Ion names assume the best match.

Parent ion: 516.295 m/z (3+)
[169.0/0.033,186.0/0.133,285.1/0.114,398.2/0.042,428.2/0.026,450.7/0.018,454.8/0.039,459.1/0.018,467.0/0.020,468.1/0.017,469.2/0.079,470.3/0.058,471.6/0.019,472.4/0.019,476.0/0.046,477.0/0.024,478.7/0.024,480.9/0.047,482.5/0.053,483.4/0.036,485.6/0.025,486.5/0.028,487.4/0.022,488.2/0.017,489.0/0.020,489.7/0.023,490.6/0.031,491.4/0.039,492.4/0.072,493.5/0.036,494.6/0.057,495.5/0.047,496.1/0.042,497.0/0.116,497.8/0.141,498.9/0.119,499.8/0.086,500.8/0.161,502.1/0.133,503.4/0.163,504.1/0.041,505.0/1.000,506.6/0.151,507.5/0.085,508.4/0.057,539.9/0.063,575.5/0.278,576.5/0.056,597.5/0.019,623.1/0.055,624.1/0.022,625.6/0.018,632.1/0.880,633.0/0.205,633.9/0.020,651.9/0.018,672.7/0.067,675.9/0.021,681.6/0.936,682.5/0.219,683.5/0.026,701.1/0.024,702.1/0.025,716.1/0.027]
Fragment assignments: y10++ 539.9, y11++ +A 575.5, y12++ +L 632.1, y13++ +V 681.6, b2 +GQ 186.0, b3 +V 285.1, b4 +L 398.2, b5 +A 469.2
Proposed peptide: GQVLAKPGSINPHTK
Confidence in the match: about even, 50%
Runners-up: GQVIAKPGSINPHTK, about even, 50%

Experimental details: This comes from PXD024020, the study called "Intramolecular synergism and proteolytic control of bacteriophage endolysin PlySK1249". Species in the dataset: Streptococcus agalactiae FSL S3-026 and Streptococcus dysgalactiae subsp. equisimilis SK1249. The proteins underwent trypsin digestion. Fragment tolerance: 0.5 m/z.